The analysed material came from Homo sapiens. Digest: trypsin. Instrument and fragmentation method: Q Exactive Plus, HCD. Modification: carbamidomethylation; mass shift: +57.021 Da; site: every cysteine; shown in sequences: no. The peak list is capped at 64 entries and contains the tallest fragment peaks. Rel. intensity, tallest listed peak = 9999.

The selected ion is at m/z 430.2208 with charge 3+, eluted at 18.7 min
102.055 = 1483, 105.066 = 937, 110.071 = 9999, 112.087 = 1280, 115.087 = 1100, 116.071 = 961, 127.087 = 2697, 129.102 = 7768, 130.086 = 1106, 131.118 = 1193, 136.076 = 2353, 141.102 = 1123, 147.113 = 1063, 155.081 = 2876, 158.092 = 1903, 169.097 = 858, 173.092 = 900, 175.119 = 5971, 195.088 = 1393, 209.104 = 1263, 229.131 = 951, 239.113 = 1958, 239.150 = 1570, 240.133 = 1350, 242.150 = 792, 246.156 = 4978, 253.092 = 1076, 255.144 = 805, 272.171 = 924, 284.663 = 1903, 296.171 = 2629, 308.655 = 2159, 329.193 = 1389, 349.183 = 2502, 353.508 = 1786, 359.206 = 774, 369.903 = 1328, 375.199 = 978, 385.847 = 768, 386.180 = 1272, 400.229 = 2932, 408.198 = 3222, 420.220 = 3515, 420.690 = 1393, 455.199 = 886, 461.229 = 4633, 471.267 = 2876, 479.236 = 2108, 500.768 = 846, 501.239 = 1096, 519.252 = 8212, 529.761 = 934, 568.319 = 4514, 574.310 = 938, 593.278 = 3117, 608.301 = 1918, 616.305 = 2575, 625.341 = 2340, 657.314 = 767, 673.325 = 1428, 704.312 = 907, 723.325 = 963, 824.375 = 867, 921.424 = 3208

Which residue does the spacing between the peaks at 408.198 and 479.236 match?
The spacing of 71.038 matches alanine (A), whose residue mass is 71.037.

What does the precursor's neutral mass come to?
1287.641 Da, i.e. (m/z − 1.00728) × 3.

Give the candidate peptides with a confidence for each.
  HAAGAANAGPAAGPR [firm, 99%]

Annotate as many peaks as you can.
110.071 (immonium H), 112.087 (immonium R-NH3), 158.092 (y1-NH3), 175.119 (y1), 209.104 (b2), 240.133 (int(PAA)), 255.144 (y2-NH3), 272.171 (y2), 284.663 (y6++), 329.193 (y3), 400.229 (y4), 408.198 (b5), 461.229 (b6-H2O), 471.267 (y5), 479.236 (b6), 568.319 (y6), 593.278 (b7), 625.341 (y7), 704.312 (b9-NH3)
Further peaks fit a co-eluting peptide: GPHHLDNSSPGPGSEAR (4+, m/z 429.45): 155.081 (b2), 246.156 (y2), 375.199 (y3), 519.252 (y5), 616.305 (y6), 657.314 (b6), 673.325 (y7)